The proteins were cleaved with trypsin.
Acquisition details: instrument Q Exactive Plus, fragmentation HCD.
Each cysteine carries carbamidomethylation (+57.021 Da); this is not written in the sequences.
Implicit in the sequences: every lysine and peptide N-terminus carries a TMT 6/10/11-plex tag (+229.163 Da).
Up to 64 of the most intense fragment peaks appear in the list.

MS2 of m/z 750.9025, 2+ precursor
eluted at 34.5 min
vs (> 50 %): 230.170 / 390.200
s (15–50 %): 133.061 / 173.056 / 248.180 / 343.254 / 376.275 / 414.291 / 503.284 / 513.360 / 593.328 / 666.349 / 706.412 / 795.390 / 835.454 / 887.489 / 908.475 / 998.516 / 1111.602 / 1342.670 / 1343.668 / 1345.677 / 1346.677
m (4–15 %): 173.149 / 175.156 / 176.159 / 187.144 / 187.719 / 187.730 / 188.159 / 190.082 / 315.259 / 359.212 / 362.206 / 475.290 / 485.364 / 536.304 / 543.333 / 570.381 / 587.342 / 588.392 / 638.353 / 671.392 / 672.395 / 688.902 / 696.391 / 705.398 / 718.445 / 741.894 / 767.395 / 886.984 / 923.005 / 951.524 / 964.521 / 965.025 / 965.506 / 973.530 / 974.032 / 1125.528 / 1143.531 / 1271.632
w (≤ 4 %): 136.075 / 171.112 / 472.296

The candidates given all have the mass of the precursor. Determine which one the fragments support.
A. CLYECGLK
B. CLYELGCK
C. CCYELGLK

Option B: CLYELGCK.

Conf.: very strong
Fragment annotation:
| m/z | ion |
|---|---|
| 376.28 | y1 |
| 536.30 | y2 |
| 593.33 | y3 |
| 706.41 | y4 |
| 835.45 | y5 |
| 998.52 | y6 |
| 1111.60 | y7 |
| 390.20 | b1 |
| 503.28 | b2 |
| 666.35 | b3 |
| 795.39 | b4 |
| 908.48 | b5 |
| 1125.53 | b7 |
| 362.21 | a1 |
| 475.29 | a2 |
| 638.35 | a3 |
| 767.40 | a4 |
| 741.89 | prec-H2O++ |
| 136.08 | imm(Y) |
| 230.17 | intact tag |